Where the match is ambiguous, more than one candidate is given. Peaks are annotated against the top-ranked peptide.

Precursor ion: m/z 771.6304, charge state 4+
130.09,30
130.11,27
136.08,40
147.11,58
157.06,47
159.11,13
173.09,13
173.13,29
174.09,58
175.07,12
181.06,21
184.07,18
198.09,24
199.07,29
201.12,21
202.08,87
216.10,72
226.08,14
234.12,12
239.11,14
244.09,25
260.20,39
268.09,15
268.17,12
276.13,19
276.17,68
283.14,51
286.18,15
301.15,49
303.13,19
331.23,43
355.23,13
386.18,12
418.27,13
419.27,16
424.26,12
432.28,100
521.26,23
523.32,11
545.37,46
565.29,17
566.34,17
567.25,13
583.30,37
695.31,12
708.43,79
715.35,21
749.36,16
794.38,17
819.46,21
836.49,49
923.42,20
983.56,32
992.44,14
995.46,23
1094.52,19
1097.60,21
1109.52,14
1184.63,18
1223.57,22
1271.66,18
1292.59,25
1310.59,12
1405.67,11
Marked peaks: y1 = 147.11 | y2 = 260.20 | y3 = 331.23 | y4 = 432.28 | y5 = 545.37 | y6 = 708.43 | y7 = 836.49 | y8 = 983.56 | y9 = 1097.60 | y10 = 1184.63 | y11 = 1271.66 | b2 = 202.08 | b3 = 301.15 | b9 = 995.46 | b10 = 1094.52 | b11 = 1223.57 | b12 = 1310.59 | y1-NH3 = 130.09 | y7-NH3 = 819.46 | b2-H2O = 184.07 | b3-H2O = 283.14 | b12-H2O = 1292.59 | b13-H2O = 1405.67 | a2 = 174.09 | int SS-H2O = 157.06 | int TA = 173.09 | int LS-CO = 173.13 | int SS = 175.07 | int SQ-H2O = 198.09 | int LS = 201.12 | int SQ = 216.10 | int NE-H2O = 226.08 | int NE = 244.09 | int ITA-H2O = 268.17 | int FQ = 276.13 | int ITA = 286.18 | int SQS = 303.13 | Y immonium = 136.08
Best match: NSVNELSHNVESISQSSSSNFQYITALK (0.99)
Bonds covered: 17 of 27
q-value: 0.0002
Source protein: Fibrinogen beta chain (FGB, F6PH38)
Location: 129-156
Taxon: Equus caballus

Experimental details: The biological material was derived from Equus caballus. Sample conditions: material: synovial fluid; health: osteochondrosis; extract: ProteoMiner low-abundance protein enrichment, on-bead tryptic digest. Digestion was done with trypsin. Spectra were acquired on Q Exactive.